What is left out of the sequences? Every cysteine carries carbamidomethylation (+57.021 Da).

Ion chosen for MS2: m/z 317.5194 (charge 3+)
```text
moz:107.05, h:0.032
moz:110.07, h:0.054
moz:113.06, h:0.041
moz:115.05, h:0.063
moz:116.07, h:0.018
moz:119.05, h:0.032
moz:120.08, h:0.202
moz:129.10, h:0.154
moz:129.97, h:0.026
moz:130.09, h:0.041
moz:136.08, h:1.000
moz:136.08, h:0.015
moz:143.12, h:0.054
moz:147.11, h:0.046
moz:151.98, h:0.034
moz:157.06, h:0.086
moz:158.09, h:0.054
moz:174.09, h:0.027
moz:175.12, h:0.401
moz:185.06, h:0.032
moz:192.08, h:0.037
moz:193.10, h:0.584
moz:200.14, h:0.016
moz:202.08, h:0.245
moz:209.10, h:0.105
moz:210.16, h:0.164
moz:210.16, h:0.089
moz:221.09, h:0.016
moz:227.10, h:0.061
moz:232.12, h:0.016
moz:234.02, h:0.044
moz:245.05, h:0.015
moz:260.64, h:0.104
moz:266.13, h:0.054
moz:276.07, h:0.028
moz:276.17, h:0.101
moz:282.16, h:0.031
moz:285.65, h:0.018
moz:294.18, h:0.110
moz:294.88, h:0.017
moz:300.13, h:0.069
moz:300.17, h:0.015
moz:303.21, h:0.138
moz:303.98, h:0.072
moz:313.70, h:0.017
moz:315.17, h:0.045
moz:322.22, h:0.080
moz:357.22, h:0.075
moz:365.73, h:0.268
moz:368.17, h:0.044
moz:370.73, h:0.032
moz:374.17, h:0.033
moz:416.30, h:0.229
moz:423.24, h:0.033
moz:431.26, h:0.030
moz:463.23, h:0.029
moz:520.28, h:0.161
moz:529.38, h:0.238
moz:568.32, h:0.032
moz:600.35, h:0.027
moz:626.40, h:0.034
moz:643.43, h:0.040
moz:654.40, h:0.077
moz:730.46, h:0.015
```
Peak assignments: 175.12 (y1); 303.21 (y2); 416.30 (y3); 529.38 (y4); 643.43 (y5); 322.22 (y5++); 730.46 (y6); 365.73 (y6++); 221.09 (b2); 158.09 (y1-NH3); 200.14 (y3-NH3++); 626.40 (y5-NH3); 313.70 (y5-NH3++); 357.22 (y6-NH3++); 193.10 (a2); 174.09 (internal SN-CO); 202.08 (internal SN); 315.17 (internal SNL); 136.08 (Imm-Y)
Likeliest peptide: GYSNLLKR
Conf.: 0.99
Lower-ranked matches: nothing close
Mods: none; Molecular formula: C42H71N13O12; Monoisotopic mass: 949.5345 Da; Intensity explained: 58%; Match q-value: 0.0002; From protein: Probable ATP-dependent RNA helicase DDX5 (Ddx5, Q61656); Species: Mus musculus; Neutral mass: 949.536 Da; Residues whose order the peaks leave open: G1-Y2

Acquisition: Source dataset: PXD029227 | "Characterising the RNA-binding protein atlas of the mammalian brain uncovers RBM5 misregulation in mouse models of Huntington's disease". Taxon: Mus musculus. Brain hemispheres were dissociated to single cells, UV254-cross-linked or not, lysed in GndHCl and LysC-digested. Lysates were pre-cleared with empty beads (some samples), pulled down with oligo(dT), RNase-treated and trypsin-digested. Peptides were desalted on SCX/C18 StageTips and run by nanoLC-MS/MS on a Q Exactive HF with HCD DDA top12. Sample conditions: material: brain hemisphere dissociated cells; genotype: wild type (R6/2 littermate); treatment: UV cross-linked (254 nm); extract: oligo(dT) pull-down of RNA-bound peptides; method: Q Exactive HF, C18 nanoLC, DDA. The proteins had been digested by trypsin. Fragmentation: HCD.